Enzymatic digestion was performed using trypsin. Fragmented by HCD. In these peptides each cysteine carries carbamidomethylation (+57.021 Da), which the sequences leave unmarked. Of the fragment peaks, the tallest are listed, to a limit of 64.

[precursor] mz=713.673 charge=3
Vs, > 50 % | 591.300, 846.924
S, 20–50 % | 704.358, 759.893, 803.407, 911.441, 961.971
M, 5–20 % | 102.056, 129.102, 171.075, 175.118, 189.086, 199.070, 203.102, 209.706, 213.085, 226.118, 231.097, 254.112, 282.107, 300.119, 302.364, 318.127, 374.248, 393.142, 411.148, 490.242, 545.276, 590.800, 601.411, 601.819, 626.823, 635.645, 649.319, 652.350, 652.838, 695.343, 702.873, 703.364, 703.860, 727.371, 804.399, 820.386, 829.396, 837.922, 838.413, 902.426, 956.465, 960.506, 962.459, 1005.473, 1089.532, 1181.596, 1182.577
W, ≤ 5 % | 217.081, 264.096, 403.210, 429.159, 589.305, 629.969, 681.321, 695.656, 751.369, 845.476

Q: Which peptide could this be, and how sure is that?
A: ESTESSNTTIEDEDVKARK
How sure: very high

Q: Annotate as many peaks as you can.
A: y15++ 846.924 | y14++ 803.407 | y16++ 911.441 | y13++ 759.893 | y17++ 961.971 | y12++ 702.873 | a1 102.056 | b3-H2O 300.119 | y15-NH3++ 838.413 | y11++ 652.350 | int TE 231.097 | y15-H2O++ 837.922 | b2-H2O 199.070 | y9++ 545.276 | y9 1089.532 | y1-H2O 129.102 | y10++ 601.819 | a2 189.086 | y5 601.411 | y16-H2O++ 902.426 | y3 374.248 | int TE-H2O 213.085 | y18++ 1005.473 | b3 318.127 | int TT 203.102 | y8 960.506 | b2 217.081 | y7 845.476 | b4-H2O 429.159 | y13-NH3++ 751.369

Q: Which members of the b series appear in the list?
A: b2 and b3.

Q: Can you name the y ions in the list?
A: y3, y5, y7, y8, y9, y10, y11, y12, y13, y14, y15, y16, y17 and y18.

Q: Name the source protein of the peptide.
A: Calcium/calmodulin-dependent protein kinase type II subunit delta (CAMK2D, Q13557), residues 329 to 347.